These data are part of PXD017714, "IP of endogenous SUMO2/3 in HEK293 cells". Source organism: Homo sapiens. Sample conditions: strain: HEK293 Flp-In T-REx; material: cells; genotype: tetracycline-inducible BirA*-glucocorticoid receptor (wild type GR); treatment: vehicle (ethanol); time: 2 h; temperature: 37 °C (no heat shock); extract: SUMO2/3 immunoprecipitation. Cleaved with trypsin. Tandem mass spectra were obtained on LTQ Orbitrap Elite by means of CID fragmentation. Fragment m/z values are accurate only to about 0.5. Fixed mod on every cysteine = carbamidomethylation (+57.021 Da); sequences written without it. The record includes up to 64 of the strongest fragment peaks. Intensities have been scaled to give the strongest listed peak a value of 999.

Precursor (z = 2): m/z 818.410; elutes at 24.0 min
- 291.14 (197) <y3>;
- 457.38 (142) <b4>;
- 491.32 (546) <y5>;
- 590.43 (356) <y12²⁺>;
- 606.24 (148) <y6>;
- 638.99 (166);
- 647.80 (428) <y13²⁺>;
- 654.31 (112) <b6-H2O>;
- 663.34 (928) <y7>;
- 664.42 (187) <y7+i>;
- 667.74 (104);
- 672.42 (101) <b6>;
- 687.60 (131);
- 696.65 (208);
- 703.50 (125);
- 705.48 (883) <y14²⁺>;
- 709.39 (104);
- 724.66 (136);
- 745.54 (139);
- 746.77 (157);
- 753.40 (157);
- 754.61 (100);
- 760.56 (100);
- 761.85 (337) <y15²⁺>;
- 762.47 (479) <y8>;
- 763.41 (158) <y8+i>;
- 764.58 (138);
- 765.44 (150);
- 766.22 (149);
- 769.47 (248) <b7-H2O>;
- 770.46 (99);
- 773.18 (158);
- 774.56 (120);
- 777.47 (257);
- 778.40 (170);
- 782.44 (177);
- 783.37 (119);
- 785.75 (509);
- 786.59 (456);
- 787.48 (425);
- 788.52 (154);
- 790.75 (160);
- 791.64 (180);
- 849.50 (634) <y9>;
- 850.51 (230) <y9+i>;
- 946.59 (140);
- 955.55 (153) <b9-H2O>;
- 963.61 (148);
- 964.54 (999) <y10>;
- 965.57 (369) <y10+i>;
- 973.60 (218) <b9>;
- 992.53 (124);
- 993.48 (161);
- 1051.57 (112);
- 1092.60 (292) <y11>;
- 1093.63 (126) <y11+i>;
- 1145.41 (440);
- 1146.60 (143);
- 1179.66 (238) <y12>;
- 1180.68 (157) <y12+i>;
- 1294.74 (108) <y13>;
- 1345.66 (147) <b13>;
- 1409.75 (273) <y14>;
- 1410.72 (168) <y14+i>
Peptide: ILDDSKDSVGDSLSGK (secure, 99%)
PTMs: none | Chemical formula: C67H114N18O29 | Theoretical neutral mass: 1634.7999 Da | Share of listed intensity explained: 60% | Backbone bonds with an ion: 12 of 15 | Source protein: MAX gene-associated protein (MGA, Q8IWI9) | Species: Homo sapiens | Observed mass: 1634.805 Da | Order not shown by the fragments: S12-L13, S14-K16